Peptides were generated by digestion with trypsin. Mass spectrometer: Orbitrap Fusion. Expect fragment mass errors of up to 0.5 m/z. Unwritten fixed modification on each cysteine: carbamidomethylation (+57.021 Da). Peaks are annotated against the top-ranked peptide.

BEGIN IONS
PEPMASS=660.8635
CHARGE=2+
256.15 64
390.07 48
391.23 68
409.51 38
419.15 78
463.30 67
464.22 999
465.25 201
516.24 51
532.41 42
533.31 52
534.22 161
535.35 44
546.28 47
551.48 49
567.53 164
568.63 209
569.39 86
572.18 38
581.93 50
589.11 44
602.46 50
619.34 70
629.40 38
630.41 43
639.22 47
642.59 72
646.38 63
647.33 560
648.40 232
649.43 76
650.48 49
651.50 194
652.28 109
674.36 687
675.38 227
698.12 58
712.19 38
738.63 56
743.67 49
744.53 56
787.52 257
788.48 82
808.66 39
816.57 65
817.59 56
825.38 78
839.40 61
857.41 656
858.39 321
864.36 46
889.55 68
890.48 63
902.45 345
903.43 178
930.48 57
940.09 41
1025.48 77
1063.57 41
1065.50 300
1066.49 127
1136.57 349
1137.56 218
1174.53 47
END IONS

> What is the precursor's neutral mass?
Neutral mass: 1319.712 Da; formula: (m/z − 1.00728) × 2.

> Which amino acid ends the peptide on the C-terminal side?
K, lysine.

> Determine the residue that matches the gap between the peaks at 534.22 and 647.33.
The two peaks differ by 113.11; this matches leucine or isoleucine (L/I), residue mass 113.08.

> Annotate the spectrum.
464.22	y4
674.36	y6
787.52	y7
902.45	y8
1065.50	y9
533.31	y9++
1136.57	y10
568.63	y10++
256.15	b3
419.15	b4
534.22	b5
647.33	b6
857.41	b8
1174.53	b11
516.24	b5-H2O
629.40	b6-H2O
839.40	b8-H2O
391.23	a4
619.34	a6
465.25	y4 isotope
535.35	b5 isotope
648.40	b6 isotope
675.38	y6 isotope
788.48	y7 isotope
858.39	b8 isotope
903.43	y8 isotope
1066.49	y9 isotope
1137.56	y10 isotope

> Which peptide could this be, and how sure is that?
AIAYDLPIPGYK
Reliability: very high, 99%